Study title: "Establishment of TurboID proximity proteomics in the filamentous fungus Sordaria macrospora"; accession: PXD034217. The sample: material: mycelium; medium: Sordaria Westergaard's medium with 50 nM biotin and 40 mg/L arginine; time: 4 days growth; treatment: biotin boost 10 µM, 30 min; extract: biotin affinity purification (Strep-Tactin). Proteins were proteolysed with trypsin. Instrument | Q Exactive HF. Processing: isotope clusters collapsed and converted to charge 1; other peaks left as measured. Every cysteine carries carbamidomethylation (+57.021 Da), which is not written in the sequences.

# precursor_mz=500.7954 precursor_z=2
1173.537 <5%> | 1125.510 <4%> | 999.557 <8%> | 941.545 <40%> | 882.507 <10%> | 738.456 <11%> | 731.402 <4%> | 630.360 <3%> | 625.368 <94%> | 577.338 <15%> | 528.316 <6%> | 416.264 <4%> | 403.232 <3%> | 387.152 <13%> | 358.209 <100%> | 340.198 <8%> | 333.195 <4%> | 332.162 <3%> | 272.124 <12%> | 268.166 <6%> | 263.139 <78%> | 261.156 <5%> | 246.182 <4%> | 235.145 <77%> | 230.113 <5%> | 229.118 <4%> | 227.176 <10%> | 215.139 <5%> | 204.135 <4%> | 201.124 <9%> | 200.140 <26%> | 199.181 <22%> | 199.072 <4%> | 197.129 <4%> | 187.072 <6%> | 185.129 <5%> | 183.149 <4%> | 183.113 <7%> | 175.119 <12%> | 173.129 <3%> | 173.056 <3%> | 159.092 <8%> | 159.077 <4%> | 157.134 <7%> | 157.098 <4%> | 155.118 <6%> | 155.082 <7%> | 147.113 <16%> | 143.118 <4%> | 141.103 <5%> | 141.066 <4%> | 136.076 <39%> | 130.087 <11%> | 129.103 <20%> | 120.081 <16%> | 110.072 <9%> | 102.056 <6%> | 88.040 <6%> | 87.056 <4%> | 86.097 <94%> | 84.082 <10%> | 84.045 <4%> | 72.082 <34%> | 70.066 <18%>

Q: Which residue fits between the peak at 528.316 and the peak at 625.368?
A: The observed gap, 97.052, agrees with the residue mass of proline (P), 97.053.

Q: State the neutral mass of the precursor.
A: Mass (neutral) 999.576 Da, computed as (m/z − 1.00728) × 2.

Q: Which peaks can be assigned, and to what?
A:
147.113,y(1)
204.135,y(2)
261.156,y(3)
358.209,y(4)
528.316,y(6)
625.368,y(7)
738.456,y(8)
263.139,b(2)
129.103,y(1)-H2O
130.087,y(1)-NH3
340.198,y(4)-H2O
235.145,a(2)
155.082,PG internal
268.166,LPG internal
70.066,Imm-P
72.082,Imm-V
84.082,Imm-K-NH3
86.097,Imm-L/I
136.076,Imm-Y

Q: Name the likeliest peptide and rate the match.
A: VYLPGIPGGK - 0.99